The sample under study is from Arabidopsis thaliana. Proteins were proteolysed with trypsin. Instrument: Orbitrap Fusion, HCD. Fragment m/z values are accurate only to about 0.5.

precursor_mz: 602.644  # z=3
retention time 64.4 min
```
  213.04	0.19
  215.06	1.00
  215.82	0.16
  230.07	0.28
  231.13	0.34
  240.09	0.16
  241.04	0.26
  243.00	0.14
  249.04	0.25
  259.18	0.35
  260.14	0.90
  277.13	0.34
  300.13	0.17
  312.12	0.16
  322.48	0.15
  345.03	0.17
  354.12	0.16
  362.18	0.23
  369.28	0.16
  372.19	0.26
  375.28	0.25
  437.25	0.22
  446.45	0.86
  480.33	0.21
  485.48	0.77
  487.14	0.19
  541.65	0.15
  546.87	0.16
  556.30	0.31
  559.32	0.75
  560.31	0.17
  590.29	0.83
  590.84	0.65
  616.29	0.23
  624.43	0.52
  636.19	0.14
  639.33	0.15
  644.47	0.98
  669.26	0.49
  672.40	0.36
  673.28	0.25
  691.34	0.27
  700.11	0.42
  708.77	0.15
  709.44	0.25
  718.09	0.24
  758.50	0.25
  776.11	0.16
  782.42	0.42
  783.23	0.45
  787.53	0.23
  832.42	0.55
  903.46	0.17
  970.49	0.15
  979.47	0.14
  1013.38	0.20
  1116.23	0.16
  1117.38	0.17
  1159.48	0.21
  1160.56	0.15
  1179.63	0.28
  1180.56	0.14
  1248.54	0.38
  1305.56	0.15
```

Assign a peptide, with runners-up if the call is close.
ELFEKEQDDLLADLK 0.99

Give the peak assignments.
215.06 a2; 243.00 b2; 260.14 y2; 362.18 a3; 372.19 b3-H2O; 375.28 y3; 446.45 y4; 559.32 y5; 560.31 y5 M+1; 624.43 b10++; 644.47 y11++; 672.40 y6; 708.77 y12++; 782.42 y13++; 787.53 y7; 1159.48 y10; 1160.56 y10 M+1

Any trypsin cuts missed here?
1 (after K5).